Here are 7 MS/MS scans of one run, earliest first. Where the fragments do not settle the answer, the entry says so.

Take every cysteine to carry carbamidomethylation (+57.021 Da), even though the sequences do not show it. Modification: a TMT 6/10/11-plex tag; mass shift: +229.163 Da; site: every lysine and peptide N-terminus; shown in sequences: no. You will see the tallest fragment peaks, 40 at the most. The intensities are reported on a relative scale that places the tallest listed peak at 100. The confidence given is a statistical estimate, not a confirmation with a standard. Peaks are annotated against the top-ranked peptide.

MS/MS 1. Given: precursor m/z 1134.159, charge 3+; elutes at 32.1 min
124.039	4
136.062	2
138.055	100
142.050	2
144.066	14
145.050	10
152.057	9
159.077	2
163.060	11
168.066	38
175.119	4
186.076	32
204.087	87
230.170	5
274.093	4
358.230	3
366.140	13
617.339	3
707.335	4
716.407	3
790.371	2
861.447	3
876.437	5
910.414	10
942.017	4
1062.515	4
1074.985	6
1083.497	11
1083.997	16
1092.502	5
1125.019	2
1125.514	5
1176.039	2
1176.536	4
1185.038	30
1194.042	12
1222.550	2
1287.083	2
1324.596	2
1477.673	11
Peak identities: 138.055 -> ox HexNAc fragment | 204.087 -> ox HexNAc | 168.066 -> ox HexNAc-2H2O | 186.076 -> ox HexNAc-H2O | 144.066 -> ox HexNAc fragment | 366.140 -> ox HexHexNAc | 1194.042 -> Y1++ | 1477.673 -> y13-H2O+ | 876.437 -> y8+ | 230.170 -> whole tag | 1092.502 -> Y0++ | 175.119 -> y1+ | 1062.515 -> y9+ | 617.339 -> y6+ | 358.230 -> b1+ | 716.407 -> y7+ | 1222.550 -> y10+ | 159.077 -> GT internal | 790.371 -> b5+
ID: QCNGTATCWCVNTAGVR plus an N-glycan near 1216 Da; its composition is open
Match confidence: high

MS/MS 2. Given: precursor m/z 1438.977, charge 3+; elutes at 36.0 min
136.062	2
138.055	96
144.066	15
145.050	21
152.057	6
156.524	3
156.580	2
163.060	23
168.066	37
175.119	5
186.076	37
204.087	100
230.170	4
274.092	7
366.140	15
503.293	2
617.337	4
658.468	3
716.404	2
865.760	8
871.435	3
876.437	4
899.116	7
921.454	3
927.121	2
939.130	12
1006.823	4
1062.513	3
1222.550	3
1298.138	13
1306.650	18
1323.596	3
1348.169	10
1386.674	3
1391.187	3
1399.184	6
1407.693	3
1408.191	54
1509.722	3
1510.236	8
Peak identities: 204.087 -> ox HexNAc | 138.055 -> ox HexNAc fragment | 1408.191 -> Y1++ | 168.066 -> ox HexNAc-2H2O | 186.076 -> ox HexNAc-H2O | 1306.650 -> Y0++ | 144.066 -> ox HexNAc fragment | 366.140 -> ox HexHexNAc | 939.130 -> Y1+++ | 1510.236 -> Y2++ 13C | 175.119 -> y1+ | 1006.823 -> Y2+++ | 230.170 -> whole tag | 617.337 -> y6+ | 876.437 -> y8+ | 871.435 -> Y0+++ | 1222.550 -> y10+ | 658.468 -> b2+ | 1509.722 -> Y2++ | 1062.513 -> y9+ | 1323.596 -> y11+ | 716.404 -> y7+ | 503.293 -> y5+
ID: AKQCNGTATCWCVNTAGVR carrying about 1703 Da of N-glycan of unsettled composition
Match confidence: high

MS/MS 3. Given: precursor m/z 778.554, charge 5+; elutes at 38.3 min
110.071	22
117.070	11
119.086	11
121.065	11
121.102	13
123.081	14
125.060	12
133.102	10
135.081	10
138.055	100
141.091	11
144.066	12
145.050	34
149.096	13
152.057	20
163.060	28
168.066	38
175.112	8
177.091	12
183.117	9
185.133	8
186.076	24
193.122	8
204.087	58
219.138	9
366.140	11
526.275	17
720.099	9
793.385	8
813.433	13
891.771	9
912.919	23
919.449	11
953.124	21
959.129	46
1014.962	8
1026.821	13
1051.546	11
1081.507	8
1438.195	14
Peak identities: none made
ID: not identified

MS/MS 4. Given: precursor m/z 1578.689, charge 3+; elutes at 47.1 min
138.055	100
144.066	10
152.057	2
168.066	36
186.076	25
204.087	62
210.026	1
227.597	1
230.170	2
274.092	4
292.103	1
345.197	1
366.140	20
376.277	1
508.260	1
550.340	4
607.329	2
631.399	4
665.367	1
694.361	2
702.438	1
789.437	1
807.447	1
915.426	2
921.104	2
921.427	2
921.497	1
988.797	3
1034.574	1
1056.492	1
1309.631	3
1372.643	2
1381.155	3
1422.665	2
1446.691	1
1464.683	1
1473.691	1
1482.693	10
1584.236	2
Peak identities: 138.055 -> ox HexNAc fragment | 204.087 -> ox HexNAc | 168.066 -> ox HexNAc-2H2O | 186.076 -> ox HexNAc-H2O | 366.140 -> ox HexHexNAc | 1482.693 -> Y1++ | 144.066 -> ox HexNAc fragment | 550.340 -> y3+ | 1309.631 -> b9+ | 1381.155 -> Y0++ | 988.797 -> Y1+++ | 607.329 -> b3+ | 230.170 -> whole tag | 1584.236 -> Y2++ | 694.361 -> b4+ | 921.104 -> Y0+++ | 508.260 -> b2+ | 345.197 -> b1+ | 376.277 -> y1+ | 1446.691 -> b10+ | 1034.574 -> b7+ | 807.447 -> b5+ | 665.367 -> y4+ | 921.497 -> b6+ | 1056.492 -> Y2+++ | 789.437 -> b5-H2O+
ID: DYVSINLCDHYGCVGNDSSK carrying about 1972 Da of N-glycan of unsettled composition, taking the precursor as the M+1 isotope peak
Match confidence: high

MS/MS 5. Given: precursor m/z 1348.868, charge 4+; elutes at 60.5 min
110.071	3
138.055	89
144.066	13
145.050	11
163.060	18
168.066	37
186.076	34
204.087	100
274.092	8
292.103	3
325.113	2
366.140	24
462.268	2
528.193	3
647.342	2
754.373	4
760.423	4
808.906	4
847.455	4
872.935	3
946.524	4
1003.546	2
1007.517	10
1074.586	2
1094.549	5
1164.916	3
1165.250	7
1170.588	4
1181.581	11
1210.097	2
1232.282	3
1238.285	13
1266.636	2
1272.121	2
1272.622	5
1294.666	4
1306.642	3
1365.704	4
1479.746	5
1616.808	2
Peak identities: 204.087 -> ox HexNAc | 138.055 -> ox HexNAc fragment | 168.066 -> ox HexNAc-2H2O | 186.076 -> ox HexNAc-H2O | 366.140 -> ox HexHexNAc | 1238.285 -> Y1+++ | 144.066 -> ox HexNAc fragment | 1181.581 -> y11+ | 1007.517 -> y9+ | 274.092 -> ox NeuAc-H2O | 1094.549 -> y10+ | 1479.746 -> y14+ | 847.455 -> b6+ | 760.423 -> b5+ | 1294.666 -> y12+ | 1365.704 -> y13+ | 808.906 -> y15++ | 754.373 -> y6+ | 946.524 -> b7+ | 1170.588 -> Y0+++ | 110.071 -> H immonium | 872.935 -> y17++ | 292.103 -> ox NeuAc | 528.193 -> ox Hex2HexNAc | 647.342 -> b4+ | 1616.808 -> y15+ | 462.268 -> y4+ | 1074.586 -> b9+ | 1003.546 -> b8+
ID: GLCSISVGANLTTFDGAHNAISSPGVYELSSR carrying about 1882 Da of N-glycan of unsettled composition, taking the precursor as the M+1 isotope peak
Match confidence: high

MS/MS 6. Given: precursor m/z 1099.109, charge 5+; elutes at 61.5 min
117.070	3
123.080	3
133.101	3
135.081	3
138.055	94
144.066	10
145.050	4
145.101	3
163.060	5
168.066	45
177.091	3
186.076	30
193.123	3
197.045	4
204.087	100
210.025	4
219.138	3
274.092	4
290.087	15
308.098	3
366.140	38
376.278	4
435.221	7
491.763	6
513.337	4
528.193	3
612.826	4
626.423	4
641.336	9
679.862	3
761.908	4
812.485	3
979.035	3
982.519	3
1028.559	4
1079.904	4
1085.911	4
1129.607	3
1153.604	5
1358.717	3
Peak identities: none made
ID: not identified

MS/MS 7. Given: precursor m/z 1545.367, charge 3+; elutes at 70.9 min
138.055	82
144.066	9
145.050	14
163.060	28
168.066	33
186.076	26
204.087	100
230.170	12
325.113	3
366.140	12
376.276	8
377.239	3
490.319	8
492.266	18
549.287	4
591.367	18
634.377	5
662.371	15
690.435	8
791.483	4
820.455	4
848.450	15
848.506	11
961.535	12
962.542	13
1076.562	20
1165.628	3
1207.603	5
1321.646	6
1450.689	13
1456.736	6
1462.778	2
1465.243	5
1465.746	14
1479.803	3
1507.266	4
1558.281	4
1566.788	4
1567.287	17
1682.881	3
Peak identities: 204.087 -> ox HexNAc | 138.055 -> ox HexNAc fragment | 168.066 -> ox HexNAc-2H2O | 186.076 -> ox HexNAc-H2O | 1076.562 -> b7+ | 591.367 -> y3+ | 492.266 -> b2+ | 848.450 -> b5+ | 662.371 -> b4+ | 1465.746 -> Y0++ 13C | 1450.689 -> b10+ | 962.542 -> y7+ | 961.535 -> b6+ | 366.140 -> ox HexHexNAc | 230.170 -> whole tag | 848.506 -> y6+ | 144.066 -> ox HexNAc fragment | 490.319 -> y2+ | 690.435 -> y4+ | 376.276 -> y1+ | 1321.646 -> b9+ | 634.377 -> a4+ | 1207.603 -> b8+ | 1465.243 -> Y0++ | 1566.788 -> Y1++ | 820.455 -> a5+ | 549.287 -> b3+ | 791.483 -> y5+ | 1479.803 -> y12+ | 377.239 -> b1+ | 1462.778 -> y12-NH3+
ID: FDGLWIDMNEPSSFVNGTVTNK carrying about 1703 Da of N-glycan of unsettled composition, taking the precursor as the M+2 isotope peak
Match confidence: high

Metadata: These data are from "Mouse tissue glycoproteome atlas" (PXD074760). Species: Mus musculus. This study builds a tissue-resolved N-glycoproteome and proteome atlas of adult male and female C57BL/6N mice across 19 tissues to find sex-linked glycosylation differences. For each tissue, digests from five male and five female mice plus a pooled reference were TMT11plex-labelled, then analysed as HILIC-enriched glycopeptide and unenriched peptide fractions. Sample conditions: strain: C57BL/6N; material: small intestine; extract: glycopeptide enriched (ZIC-HILIC); sex: 5 male and 5 female mice plus pooled reference in one TMT set. Protease for the digest: trypsin. Instrument = Orbitrap Exploris 240; fragmentation = HCD.